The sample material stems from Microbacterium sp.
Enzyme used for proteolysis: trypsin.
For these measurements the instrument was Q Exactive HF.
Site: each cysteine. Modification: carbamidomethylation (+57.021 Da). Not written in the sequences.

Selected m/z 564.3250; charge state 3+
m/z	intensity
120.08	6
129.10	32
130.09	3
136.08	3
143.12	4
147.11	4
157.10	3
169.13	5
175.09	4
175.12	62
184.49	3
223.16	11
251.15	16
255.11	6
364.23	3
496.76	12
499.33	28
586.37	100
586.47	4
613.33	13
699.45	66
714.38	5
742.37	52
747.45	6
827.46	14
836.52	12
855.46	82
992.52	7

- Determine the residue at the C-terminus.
  R, that is, arginine.

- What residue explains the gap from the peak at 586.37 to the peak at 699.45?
  The match is leucine or isoleucine (L/I): gap 113.08, residue mass 113.08.

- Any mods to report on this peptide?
  No, none.

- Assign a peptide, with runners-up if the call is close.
  DRVLEELHISPVKR [99%]

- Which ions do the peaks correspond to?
  - 175.12: y1
- 223.16: int(LH-CO)
- 251.15: int(LH)
- 255.11: b2-NH3
- 496.76: b8++
- 499.33: y4
- 586.37: y5
- 613.33: b5
- 699.45: y6
- 714.38: a6
- 742.37: b6
- 827.46: a7
- 836.52: y7
- 855.46: b7
- 992.52: b8